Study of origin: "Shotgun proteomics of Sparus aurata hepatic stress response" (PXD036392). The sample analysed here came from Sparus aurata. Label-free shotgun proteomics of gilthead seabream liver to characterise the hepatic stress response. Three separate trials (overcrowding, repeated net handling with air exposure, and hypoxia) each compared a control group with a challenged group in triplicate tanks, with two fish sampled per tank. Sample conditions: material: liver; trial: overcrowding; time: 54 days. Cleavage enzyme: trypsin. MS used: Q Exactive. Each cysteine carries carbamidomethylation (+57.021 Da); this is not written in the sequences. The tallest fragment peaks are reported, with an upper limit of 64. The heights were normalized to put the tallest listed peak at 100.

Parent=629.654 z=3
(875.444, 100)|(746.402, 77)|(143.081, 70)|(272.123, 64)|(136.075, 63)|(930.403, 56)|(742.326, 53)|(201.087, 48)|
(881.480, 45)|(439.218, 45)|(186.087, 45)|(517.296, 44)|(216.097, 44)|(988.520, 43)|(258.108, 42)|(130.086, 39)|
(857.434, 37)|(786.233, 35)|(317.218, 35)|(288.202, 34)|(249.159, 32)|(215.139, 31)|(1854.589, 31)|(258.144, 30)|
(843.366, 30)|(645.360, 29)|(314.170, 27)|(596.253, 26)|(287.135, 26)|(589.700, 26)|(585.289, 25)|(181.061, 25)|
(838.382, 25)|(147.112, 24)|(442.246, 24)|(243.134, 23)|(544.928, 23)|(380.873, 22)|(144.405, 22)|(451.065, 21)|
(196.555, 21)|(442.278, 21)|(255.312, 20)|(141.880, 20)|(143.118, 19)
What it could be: {"SQAEGLGQQLETQAEGIK": "almost certain, 99%"}
Modifications: none; Elemental formula: C78H131N23O31; Theoretical neutral mass: 1885.9381 Da; Explained intensity: 33%; Bond coverage: 9 of 17; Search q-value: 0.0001; Protein's organism: Sparus aurata; Residues the ladder does not order: S1-Q2, E4-Q9, A14-E15, G16-I17
Matched peaks: y8 at 875.444, y7 at 746.402, y5 at 517.296, b2 at 216.097, y9 at 988.520, int. AEG at 258.108, y1-NH3 at 130.086, y8-H2O at 857.434, y3 at 317.218, y6 at 645.360, b3 at 287.135, y1 at 147.112